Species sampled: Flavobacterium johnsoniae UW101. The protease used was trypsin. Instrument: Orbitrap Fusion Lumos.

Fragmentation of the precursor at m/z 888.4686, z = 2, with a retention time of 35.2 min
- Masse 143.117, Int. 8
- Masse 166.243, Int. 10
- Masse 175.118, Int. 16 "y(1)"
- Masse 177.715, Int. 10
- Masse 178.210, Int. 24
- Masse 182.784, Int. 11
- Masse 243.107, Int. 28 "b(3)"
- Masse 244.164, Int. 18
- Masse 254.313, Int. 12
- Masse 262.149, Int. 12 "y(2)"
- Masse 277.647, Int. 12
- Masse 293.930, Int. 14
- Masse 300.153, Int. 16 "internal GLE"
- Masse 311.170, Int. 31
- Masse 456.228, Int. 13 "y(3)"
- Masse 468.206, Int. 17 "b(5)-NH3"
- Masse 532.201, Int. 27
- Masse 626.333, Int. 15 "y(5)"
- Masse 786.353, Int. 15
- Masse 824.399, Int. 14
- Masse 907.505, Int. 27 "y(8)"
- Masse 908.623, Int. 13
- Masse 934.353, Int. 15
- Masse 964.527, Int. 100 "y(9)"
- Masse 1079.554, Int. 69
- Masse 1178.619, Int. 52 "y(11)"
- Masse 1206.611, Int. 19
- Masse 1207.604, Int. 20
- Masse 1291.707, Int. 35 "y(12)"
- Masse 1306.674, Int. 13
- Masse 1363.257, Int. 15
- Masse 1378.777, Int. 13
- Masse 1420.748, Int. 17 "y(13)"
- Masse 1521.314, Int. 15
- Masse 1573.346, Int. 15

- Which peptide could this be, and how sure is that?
  1. ANGLEIVDGPLAGLH(cam)SR [90%]

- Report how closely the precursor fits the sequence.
  The theoretical value, m/z 888.4736, yields a relative error of -5.6 ppm.